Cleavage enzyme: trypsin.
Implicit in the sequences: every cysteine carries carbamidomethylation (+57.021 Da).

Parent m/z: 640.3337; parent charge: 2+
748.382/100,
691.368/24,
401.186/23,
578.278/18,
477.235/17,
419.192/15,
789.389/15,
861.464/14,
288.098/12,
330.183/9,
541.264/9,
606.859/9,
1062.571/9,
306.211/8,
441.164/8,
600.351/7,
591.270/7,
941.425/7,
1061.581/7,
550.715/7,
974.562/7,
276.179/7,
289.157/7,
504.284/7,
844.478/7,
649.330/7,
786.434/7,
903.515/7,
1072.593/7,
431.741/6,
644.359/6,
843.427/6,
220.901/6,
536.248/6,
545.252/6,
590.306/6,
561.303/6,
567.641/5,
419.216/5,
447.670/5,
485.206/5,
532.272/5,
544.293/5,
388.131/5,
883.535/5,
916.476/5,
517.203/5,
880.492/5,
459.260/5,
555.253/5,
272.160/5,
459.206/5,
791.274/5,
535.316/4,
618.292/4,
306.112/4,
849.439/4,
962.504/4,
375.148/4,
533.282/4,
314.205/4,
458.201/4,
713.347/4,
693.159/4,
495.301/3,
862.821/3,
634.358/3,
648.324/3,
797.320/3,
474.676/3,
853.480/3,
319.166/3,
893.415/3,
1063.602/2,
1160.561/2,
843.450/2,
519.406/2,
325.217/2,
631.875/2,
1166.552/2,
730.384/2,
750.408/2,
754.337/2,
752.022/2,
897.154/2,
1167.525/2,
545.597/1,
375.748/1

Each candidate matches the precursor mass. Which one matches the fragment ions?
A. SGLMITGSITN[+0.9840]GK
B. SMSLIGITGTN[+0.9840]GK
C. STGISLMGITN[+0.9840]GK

B: SMSLIGITGTN[+0.9840]GK.

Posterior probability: 90%
Ions assigned: 319.166: y3, 477.235: y5, 578.278: y6, 691.368: y7, 748.382: y8, 861.464: y9, 974.562: y10, 1061.581: y11, 306.112: b3, 419.192: b4, 532.272: b5, 730.384: y8-H2O, 843.450: y9-H2O, 288.098: b3-H2O, 401.186: b4-H2O, 504.284: a5, 272.160: internal GIT, 314.205: internal SLI, 375.148: internal TGTN[+0.9840]